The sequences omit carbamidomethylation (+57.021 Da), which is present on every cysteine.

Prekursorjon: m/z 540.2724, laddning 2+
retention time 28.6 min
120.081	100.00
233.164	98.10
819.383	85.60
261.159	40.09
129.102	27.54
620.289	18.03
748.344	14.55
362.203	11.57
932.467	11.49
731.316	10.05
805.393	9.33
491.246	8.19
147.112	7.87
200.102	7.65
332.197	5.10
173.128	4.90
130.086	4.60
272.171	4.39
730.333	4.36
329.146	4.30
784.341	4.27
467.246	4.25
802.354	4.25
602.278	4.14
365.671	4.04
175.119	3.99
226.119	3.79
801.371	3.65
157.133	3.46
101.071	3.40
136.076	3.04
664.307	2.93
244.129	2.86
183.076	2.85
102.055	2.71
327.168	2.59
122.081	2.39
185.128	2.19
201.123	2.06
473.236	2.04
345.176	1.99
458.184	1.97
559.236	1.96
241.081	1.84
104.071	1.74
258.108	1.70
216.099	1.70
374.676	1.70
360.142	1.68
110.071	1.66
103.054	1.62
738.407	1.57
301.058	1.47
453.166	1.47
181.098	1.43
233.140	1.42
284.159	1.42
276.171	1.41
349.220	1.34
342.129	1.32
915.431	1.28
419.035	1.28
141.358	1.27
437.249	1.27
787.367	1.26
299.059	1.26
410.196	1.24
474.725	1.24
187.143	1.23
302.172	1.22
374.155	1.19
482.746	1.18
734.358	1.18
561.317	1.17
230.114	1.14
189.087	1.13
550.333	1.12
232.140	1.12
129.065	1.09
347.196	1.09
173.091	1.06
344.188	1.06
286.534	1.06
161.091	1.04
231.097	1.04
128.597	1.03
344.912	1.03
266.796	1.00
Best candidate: FLAQEETNK
Match confidence: 99%
Chemical formula: C47H74N12O17
Calculated mass: 1078.5295 Da
Precursor mass error: +0.7 ppm
Explained intensity: 84%
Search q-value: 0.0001
Source protein: Uncharacterized protein (AXG93_2587s1170, A0A176WSZ5)
Residues: 52-60
Precursor neutral mass: 1078.530 Da
Order not fixed by the main ion series: none
Fragment ions: imm. F (120.081), a2 (233.164), b7 (819.383), b2 (261.159), y1-H2O (129.102), y5 (620.289), y6 (748.344), y3 (362.203), y8 (932.467), y6-NH3 (731.316), y4 (491.246), y1 (147.112), internal AQ (200.102), b3 (332.197), y1-NH3 (130.086), y6-H2O (730.333), internal AQE (329.146), b7-NH3 (802.354), y5-H2O (602.278), y6-H2O 2+ (365.671), b7-H2O (801.371), internal LA-CO (157.133), imm. Q (101.071), y2-NH3 (244.129), imm. E (102.055), internal LA (185.128), y4-H2O (473.236), y3-NH3 (345.176), internal AQEE (458.184), internal QE (258.108), internal TN (216.099), y6 2+ (374.676), internal EET (360.142), internal EET-H2O (342.129), b8-H2O (915.431), y7 2+ (410.196), internal QE-CO (230.114), y3-H2O (344.188), internal ET (231.097)

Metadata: The sample analysed here came from Marchantia polymorpha. The study compares Marchantia polymorpha knock-down mutants of the FERONIA homolog (Mpfer-1) and the MARIS homolog (Mpmri-1) with wild-type Tak-1 and Tak-2 by transcriptomics and proteomics. It asks how these cell wall integrity components regulate defense and abscisic acid responses. Experimental condition: run type: fraction series; material: thallus with rhizoids; pooled conditions: Tak-1, Tak-2, Mpfer-1, Mpmri-1; extract: strong cation exchange fractionation; fraction: SCX fraction 6. The sample was digested using trypsin. Spectra were acquired by HCD fragmentation; the instrument was Q Exactive Plus.